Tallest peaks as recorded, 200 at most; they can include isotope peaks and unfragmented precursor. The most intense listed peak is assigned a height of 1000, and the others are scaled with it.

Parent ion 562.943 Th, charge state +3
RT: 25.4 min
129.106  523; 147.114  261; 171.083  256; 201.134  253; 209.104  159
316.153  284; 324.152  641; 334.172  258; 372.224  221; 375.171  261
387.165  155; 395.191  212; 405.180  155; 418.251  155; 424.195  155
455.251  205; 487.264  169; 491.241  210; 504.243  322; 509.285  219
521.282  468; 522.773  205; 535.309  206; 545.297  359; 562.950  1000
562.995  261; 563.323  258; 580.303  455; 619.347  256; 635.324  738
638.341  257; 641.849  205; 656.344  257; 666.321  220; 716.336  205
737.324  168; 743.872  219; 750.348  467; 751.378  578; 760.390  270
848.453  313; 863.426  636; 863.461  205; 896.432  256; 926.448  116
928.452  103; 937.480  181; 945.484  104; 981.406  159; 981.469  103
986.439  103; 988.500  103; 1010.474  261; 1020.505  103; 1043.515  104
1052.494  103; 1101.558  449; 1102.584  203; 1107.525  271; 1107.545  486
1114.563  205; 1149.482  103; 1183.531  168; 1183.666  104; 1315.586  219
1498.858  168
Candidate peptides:
#1 GKWHAPM(ox)IDNPNYK | 0.99
Formula: C76H111N21O21S
Theoretical neutral mass: 1685.7984 Da
Bonds covered: 8 of 13
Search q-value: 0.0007
Measured neutral mass: 1685.807 Da
Residues whose order the peaks leave open: G1-W3, H4-A5, P11-Y13
Annotation: 147.114 y1 +K, 521.282 y4 +PNY, 635.324 y5 +N, 750.348 y6 +D, 863.426 y7 +I, 1010.474 y8 +M(ox), 1107.525 y9 +P, 1315.586 y11 +HA, 580.303 b5, 937.480 b8 +PM(ox)I, 1052.494 b9 +D, 129.106 y1-18, 504.243 y4-17, 1043.515 y9-64, 1114.563 y10-64, 491.241 b4-18, 760.390 b7-64, 988.500 b9-64, 562.950 prec(3+), 375.171 int. PNY, 395.191 int. WHA

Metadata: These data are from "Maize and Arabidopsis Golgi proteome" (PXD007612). Organisms in this study: Arabidopsis thaliana and Zea mays. enzyme=trypsin. The data come from TripleTOF 5600.